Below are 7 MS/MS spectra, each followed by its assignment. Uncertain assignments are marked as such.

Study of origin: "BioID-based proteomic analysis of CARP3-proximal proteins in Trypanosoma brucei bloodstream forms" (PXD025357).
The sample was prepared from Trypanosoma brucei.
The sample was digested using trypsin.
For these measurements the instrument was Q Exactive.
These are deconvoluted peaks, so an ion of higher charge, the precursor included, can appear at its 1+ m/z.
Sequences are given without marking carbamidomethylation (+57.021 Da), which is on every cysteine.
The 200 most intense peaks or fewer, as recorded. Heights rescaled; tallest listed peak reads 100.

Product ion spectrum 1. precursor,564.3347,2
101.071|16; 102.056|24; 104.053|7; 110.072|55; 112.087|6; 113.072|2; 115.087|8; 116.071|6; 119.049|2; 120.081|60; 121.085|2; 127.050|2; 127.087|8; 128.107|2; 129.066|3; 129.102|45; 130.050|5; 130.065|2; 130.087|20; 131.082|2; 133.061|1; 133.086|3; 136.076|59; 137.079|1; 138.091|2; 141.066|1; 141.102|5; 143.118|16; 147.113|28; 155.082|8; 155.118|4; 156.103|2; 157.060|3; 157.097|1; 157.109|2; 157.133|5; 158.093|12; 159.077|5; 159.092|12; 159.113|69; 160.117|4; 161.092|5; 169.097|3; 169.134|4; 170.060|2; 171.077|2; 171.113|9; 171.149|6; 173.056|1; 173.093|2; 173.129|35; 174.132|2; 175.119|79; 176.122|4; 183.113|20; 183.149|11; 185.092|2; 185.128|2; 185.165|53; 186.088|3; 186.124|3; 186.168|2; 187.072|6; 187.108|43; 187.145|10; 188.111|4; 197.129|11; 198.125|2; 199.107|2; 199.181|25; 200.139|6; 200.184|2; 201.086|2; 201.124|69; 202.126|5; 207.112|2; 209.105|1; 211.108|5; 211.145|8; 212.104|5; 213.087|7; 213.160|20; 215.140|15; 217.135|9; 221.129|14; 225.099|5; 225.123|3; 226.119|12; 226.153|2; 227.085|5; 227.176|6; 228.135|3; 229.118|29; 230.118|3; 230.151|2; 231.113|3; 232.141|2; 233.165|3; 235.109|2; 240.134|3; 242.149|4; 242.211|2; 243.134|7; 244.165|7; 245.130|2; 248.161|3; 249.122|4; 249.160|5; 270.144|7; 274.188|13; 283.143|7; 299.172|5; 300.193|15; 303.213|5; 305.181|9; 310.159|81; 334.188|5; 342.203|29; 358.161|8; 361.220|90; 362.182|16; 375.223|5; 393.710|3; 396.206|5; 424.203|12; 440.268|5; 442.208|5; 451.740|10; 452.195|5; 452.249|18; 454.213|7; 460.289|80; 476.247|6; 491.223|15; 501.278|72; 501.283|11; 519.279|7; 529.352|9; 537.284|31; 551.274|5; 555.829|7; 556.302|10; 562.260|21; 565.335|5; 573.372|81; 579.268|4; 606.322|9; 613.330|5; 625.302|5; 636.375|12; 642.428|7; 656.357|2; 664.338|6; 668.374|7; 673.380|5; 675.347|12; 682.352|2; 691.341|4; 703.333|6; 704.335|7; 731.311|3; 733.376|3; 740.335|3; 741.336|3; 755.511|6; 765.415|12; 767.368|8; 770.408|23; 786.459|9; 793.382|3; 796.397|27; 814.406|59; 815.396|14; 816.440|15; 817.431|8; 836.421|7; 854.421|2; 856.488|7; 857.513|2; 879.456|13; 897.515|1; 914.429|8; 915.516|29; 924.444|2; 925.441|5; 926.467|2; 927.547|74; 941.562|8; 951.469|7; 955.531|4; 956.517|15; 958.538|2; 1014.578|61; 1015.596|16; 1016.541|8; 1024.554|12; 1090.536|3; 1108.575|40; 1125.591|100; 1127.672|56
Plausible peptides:
#1 LVELQGIVEK: unlikely
Fragment matches:
| m/z | ion |
|---|---|
| 101.071 | immonium Q |
| 102.056 | immonium E |
| 129.102 | y1-18 |
| 130.087 | y1-17 |
| 147.113 | y1 |
| 185.165 | a2 |
| 186.168 | a2 13C |
| 213.160 | b2 |
| 342.203 | b3 |
| 375.223 | y3 |
| 555.829 | parent-17^2+ |
| 656.357 | y6-17 |
| 915.516 | y8 |
| 1014.578 | y9 |
| 1127.672 | parent |

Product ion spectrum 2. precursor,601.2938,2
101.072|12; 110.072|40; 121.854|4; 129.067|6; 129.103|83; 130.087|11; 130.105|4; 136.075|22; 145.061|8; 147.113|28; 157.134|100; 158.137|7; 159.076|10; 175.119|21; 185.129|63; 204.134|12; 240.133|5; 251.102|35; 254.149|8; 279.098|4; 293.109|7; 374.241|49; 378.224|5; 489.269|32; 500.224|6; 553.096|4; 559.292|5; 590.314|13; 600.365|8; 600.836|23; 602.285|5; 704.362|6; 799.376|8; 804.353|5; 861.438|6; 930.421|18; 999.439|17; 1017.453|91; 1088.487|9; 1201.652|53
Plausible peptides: no reliable match

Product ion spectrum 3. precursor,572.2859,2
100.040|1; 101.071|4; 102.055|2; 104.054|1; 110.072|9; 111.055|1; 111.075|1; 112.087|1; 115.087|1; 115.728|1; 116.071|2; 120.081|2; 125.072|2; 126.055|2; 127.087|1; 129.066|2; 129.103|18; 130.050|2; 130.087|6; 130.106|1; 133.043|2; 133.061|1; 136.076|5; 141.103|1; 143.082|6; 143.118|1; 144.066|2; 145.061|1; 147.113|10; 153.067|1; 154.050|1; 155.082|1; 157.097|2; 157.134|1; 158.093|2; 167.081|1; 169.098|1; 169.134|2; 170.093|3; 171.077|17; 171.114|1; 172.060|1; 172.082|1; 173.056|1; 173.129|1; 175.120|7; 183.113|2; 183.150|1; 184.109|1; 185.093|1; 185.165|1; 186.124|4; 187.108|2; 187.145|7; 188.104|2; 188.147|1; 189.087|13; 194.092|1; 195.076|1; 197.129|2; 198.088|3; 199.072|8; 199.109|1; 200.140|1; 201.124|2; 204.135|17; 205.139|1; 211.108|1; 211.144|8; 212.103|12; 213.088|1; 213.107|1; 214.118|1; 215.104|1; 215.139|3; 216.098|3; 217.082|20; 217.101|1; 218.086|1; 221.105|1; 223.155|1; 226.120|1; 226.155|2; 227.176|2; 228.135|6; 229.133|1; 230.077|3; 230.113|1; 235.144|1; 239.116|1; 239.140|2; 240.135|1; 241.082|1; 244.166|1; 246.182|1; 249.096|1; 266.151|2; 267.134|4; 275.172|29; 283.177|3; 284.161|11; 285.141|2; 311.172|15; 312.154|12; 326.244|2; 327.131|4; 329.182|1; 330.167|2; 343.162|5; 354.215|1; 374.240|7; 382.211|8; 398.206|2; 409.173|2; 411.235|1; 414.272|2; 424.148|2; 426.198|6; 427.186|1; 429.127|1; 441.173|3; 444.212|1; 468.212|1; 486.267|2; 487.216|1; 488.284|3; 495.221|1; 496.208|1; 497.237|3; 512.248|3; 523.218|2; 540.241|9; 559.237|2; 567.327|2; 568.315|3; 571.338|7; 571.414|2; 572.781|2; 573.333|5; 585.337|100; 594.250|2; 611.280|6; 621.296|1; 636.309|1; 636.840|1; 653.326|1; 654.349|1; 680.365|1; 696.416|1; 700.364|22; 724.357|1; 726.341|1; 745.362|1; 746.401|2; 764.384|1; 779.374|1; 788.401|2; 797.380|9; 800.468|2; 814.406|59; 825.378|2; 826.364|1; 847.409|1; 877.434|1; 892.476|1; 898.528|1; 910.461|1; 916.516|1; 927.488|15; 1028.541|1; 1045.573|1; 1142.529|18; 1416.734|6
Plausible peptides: unassigned

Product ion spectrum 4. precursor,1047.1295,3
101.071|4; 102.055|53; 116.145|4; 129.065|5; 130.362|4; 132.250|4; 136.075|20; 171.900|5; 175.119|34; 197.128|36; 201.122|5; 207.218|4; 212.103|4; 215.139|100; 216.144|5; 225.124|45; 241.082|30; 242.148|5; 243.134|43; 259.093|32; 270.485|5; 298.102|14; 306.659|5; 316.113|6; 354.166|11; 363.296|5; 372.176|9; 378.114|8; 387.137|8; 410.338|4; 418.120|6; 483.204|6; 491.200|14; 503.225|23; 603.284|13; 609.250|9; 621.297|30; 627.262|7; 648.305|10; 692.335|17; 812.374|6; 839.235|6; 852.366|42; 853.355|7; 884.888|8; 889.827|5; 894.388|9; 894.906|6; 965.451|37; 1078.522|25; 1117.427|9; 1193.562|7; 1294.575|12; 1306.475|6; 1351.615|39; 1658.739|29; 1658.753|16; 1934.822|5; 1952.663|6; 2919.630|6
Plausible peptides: no peptide assigned

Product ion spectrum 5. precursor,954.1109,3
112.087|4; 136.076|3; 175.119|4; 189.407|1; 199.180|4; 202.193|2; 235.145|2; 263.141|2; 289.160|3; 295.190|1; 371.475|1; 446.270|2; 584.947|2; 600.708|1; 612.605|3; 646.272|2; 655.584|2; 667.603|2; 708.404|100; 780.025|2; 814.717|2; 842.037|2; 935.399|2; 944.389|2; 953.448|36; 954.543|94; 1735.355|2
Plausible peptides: no reliable match

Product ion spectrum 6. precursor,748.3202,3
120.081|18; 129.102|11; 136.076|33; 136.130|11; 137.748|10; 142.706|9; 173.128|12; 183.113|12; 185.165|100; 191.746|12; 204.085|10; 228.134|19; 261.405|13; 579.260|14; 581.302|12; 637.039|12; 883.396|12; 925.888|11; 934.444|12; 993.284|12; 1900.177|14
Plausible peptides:
#1 YDGAASM[Oxidation]NGYPSFWGSEYPK: possible
Fragment matches:
| m/z | ion |
|---|---|
| 120.081 | immonium F |
| 129.102 | y1-18 |
| 136.076 | immonium Y |
| 883.396 | y15^2+ |

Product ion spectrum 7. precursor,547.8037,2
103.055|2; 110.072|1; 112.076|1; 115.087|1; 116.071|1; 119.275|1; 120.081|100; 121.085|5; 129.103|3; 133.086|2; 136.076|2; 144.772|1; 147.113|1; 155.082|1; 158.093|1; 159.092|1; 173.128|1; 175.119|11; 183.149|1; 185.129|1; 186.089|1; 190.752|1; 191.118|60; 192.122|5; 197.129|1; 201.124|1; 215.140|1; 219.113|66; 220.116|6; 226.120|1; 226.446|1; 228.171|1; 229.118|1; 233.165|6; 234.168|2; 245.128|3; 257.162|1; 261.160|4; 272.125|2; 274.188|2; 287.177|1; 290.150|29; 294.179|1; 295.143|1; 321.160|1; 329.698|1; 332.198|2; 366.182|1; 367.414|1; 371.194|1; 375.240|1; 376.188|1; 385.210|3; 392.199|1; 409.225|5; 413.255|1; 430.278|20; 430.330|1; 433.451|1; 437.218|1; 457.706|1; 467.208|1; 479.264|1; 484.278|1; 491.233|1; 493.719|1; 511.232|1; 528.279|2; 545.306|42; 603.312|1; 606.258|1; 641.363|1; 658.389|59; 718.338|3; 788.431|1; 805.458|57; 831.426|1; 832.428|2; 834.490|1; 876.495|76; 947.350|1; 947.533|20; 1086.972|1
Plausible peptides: no peptide assigned